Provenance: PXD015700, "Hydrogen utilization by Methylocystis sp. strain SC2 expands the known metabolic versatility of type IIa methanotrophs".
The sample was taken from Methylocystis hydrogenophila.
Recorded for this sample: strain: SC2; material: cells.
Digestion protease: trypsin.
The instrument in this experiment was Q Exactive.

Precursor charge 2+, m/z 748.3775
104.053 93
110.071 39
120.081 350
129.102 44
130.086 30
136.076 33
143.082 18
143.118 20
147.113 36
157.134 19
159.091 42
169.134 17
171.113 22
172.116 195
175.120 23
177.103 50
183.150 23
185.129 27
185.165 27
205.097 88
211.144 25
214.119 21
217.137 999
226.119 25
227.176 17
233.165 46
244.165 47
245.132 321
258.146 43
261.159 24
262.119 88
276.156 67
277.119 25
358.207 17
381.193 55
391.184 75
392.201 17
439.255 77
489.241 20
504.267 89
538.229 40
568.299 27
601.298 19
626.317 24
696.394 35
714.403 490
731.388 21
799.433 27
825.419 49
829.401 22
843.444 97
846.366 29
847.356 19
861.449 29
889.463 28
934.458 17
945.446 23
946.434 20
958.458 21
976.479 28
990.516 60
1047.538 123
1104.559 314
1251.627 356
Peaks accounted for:
- 104.053: immonium M
- 120.081: immonium F
- 129.102: y1-H2O
- 130.086: y1-NH3
- 147.113: y1
- 177.103: int. FG-CO
- 183.150: int. PL-CO
- 205.097: int. FG
- 211.144: int. PL
- 217.137: a2
- 227.176: int. LL
- 233.165: int. IF-CO
- 245.132: b2
- 258.146: y2-H2O
- 261.159: int. IF
- 262.119: int. FGG
- 276.156: y2
- 277.119: int. FE
- 391.184: y3
- 392.201: b3
- 439.255: int. PLLD
- 504.267: y4
- 568.299: int. PLLDE
- 626.317: y11++
- 696.394: y6-H2O
- 714.403: y6
- 843.444: y7
- 990.516: y8
- 1047.538: y9
- 1104.559: y10
- 1251.627: y11
Candidate: MIFGGFEPLLDEK (confidence 0.99)
Formula: C70H106N14O20S; Monoisotopic mass: 1494.7429 Da; Explained intensity: 80%; Protein match: DUF1428 domain-containing protein (F7D13_04430, A0ABX6EET3); Protein positions: 105-117; Observed mass: 1494.740 Da; Stretches of unproven order: M1-I2, P8-L9